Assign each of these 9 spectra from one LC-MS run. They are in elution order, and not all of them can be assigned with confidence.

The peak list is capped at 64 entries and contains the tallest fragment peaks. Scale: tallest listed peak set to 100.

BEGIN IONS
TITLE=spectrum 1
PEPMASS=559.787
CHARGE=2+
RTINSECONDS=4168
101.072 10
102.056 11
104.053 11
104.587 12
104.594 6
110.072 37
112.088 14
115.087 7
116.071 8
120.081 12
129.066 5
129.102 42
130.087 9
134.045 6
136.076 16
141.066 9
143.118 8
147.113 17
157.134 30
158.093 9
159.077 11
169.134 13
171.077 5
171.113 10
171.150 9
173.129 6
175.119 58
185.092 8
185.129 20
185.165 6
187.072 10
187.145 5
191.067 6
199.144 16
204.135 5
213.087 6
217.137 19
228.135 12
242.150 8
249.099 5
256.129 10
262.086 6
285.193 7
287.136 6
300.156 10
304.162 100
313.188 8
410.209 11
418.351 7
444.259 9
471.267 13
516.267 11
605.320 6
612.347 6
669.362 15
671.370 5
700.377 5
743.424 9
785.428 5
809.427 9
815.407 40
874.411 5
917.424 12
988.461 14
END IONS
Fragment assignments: 175.119 is y1 +R, 304.162 is y2 +E, 410.209 is y6²⁺, 185.129 is b2 +IA, 300.156 is b3 +D, 700.377 is b6 +MLR, 815.407 is b7 +D, 158.093 is y1-NH3, 287.136 is y2-NH3, 917.424 is y7-NH3, 988.461 is y8-NH3, 157.134 is a2, 102.056 is immonium E, 104.053 is immonium M, 112.088 is immonium R-NH3
Putative peptide: IADMLRDER [0.70]

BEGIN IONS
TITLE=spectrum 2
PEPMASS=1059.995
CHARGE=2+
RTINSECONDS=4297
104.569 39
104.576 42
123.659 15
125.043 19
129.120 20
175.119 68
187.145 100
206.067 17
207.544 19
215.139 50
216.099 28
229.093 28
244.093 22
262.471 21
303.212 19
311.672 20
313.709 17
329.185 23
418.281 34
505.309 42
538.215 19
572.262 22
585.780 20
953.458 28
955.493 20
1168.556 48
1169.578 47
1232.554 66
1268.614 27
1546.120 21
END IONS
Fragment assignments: no ion series assigned
Putative peptide: none found

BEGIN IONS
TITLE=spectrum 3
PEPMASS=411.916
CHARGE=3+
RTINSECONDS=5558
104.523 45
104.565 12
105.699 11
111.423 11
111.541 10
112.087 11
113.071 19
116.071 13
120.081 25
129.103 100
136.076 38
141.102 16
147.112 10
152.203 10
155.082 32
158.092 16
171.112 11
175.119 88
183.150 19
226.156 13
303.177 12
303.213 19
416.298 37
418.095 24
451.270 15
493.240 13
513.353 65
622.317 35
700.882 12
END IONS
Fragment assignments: 175.119 is y1 +R, 303.213 is y2 +K, 416.298 is y3 +L, 513.353 is y4 +P, 622.317 is b6, 158.092 is y1-NH3, 112.087 is immonium R-NH3
Putative peptide: (pyro)-QDLKPGVPLKR [0.70]

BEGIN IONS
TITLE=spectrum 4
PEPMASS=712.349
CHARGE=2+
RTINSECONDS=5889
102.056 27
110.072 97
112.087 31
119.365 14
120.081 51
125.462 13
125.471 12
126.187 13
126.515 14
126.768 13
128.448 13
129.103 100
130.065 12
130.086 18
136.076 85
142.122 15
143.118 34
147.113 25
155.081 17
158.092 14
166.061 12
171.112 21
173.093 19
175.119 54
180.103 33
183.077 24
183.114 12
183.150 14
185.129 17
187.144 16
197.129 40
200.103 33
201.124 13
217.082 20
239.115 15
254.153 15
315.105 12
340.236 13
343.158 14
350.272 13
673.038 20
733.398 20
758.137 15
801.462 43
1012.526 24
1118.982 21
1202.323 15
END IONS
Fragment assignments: no ion series assigned
Putative peptide: no reliable match

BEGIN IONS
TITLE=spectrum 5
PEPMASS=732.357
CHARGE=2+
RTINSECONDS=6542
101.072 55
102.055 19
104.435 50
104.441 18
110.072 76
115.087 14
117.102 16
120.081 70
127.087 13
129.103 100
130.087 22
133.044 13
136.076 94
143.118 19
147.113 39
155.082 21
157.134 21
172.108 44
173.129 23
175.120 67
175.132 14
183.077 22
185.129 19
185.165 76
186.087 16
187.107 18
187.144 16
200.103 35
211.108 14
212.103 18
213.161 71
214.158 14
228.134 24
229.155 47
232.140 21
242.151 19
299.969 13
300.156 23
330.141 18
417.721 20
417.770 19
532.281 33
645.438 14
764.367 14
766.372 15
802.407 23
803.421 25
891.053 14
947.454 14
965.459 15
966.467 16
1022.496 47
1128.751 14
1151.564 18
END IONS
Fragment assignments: no ion series assigned
Putative peptide: no peptide assigned

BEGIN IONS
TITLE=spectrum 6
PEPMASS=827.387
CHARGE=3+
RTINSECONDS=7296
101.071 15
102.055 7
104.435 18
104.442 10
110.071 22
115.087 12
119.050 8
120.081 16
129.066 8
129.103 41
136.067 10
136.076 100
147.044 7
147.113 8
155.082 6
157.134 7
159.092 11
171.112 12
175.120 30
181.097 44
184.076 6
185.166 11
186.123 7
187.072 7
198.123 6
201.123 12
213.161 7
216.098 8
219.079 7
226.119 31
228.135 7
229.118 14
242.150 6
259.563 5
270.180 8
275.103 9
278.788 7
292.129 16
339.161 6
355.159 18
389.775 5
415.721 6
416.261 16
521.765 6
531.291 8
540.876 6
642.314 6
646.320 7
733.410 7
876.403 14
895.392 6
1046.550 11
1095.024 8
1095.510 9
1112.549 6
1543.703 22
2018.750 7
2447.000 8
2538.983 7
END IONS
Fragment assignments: 175.120 is y1 +R, 416.261 is y3 +LQ, 531.291 is y4 +D, 876.403 is y7 +SEE, 1543.703 is y13, 1095.024 is y18²⁺, 292.129 is b2 +YQ, 642.314 is y5-H2O, 275.103 is b2-NH3, 226.119 is internal PGA, 355.159 is internal PQE, 646.320 is internal PQEYK, 101.071 is immonium Q, 102.055 is immonium E, 136.076 is immonium Y, 159.092 is immonium W
Putative peptide: YQPQEYKPGAQWQSEEDLQR [0.90]
Bond coverage: 6 of 19 | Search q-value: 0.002

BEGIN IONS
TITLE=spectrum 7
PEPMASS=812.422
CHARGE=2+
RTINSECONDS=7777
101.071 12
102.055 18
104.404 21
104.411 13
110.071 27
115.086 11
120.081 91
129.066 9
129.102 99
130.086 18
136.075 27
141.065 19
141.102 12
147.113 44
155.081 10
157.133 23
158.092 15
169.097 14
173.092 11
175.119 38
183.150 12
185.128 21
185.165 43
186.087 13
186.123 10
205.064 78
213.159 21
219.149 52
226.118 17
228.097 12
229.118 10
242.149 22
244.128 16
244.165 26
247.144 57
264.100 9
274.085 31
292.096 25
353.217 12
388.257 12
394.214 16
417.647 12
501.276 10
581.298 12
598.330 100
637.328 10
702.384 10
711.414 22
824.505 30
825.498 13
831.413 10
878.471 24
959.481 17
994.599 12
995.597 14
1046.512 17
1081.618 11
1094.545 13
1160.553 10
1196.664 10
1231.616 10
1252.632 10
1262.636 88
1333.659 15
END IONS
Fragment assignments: no ion series assigned
Putative peptide: no confident match
Several fragments fit a peptide of similar m/z: M(ox)GSAPATDQLYEAVR, charge 2, m/z 812.88; its peaks: 175.119 is y1, 205.064 is b2, 292.096 is b3, 637.328 is y5, 878.471 is y7, 1094.545 is y9, 1262.636 is y11

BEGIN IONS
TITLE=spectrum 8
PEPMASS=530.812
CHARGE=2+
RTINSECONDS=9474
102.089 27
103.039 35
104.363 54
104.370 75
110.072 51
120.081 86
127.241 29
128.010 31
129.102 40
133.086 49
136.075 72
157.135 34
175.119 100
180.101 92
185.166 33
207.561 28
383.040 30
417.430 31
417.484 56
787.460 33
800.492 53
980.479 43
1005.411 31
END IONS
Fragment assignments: no ion series assigned
Putative peptide: none found

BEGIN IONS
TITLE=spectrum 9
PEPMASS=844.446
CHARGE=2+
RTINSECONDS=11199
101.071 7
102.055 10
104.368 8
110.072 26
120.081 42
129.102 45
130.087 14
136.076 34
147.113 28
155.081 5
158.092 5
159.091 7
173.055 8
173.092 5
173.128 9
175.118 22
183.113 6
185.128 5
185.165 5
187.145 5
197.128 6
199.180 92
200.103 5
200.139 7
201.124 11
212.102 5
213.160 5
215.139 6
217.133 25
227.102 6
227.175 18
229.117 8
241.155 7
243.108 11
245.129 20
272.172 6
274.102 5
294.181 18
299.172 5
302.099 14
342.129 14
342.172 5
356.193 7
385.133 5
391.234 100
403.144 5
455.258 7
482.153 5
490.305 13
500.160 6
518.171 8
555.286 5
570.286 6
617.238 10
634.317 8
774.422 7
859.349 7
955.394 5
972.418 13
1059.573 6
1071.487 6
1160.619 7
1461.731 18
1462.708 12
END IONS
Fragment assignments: no ion series assigned
Putative peptide: no reliable match

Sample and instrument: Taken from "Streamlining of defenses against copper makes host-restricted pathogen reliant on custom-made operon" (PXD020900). Sample species: Bordetella bronchiseptica. The study examines how Bordetella species cope with copper excess. Bacteria grown in Stainer-Scholte medium with or without 2 mM CuSO4 were analysed by shotgun proteomics of soluble and insoluble fractions to find copper-induced proteins. Sample details: material: cells; medium: Stainer-Scholte medium. Protease for the digest: trypsin. Instrument: Q Exactive.